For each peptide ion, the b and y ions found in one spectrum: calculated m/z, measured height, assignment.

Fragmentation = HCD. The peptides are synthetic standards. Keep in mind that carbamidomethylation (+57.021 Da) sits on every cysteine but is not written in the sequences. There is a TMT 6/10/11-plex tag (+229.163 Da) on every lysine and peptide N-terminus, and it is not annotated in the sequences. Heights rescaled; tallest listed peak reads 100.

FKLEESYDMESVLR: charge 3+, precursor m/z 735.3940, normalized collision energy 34
175.12 26 y1
367.75 10 b2++
377.24 3 b1
387.27 2 y3
424.29 5 b3++
474.30 15 y4
488.82 19 b4++
553.34 19 b5++
596.85 12 b6++
603.35 2 y5
678.38 3 b7++
734.39 27 y6
735.90 100 b8++
801.42 10 b9++
849.41 5 y7
865.94 24 b10++
909.46 18 b11++
914.47 6 y13++
1012.48 4 y8
1099.51 11 y9
1228.55 10 y10
1357.59 2 y11
1470.68 2 y12

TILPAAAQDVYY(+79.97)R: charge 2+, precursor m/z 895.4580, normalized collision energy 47
175.12 34 y1
331.22 100 b1
418.15 6 y2
444.30 45 b2
557.39 28 b3
581.21 5 y3
654.44 2 b4
680.28 23 y4
725.48 10 b5
795.31 3 y5
796.51 5 b6
994.40 2 y7
1065.44 2 y8
1233.53 3 y10

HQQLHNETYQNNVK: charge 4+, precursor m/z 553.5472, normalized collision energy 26
238.18 1 y2++
295.20 2 y3++
312.18 1 b3++
352.22 1 y4++
367.23 2 b1
368.72 1 b4++
372.86 4 b7+++
376.28 100 y1
406.55 10 b8+++
437.25 2 b5++
460.90 2 b9+++
475.34 29 y2
494.27 4 b6++
503.59 11 b10+++
541.60 11 b11+++
558.79 12 b7++
579.61 17 b12+++
589.39 11 y3
609.31 33 b8++
612.64 12 b13+++
690.85 30 b9++
703.43 9 y4
736.43 2 b4
754.88 37 b10++
811.90 25 b11++
868.92 25 b12++
873.49 2 b5

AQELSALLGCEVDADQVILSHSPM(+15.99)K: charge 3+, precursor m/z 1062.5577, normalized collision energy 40
301.21 12 b1
310.69 2 y3++
376.28 33 y1
422.73 1 y5++
429.27 17 b2
466.25 1 y6++
522.79 1 y7++
523.31 2 y2
558.31 39 b3
620.36 29 y3
671.39 36 b4
707.40 15 y4
758.42 47 b5
829.46 97 b6
844.45 7 y5
931.49 6 y6
942.55 100 b7
1044.57 5 y7
1055.63 53 b8
1112.65 23 b9
1157.66 2 y8
1272.68 8 b10
1401.72 14 b11
1500.79 4 b12
1615.82 5 b13
1686.86 2 b14
1801.88 3 b15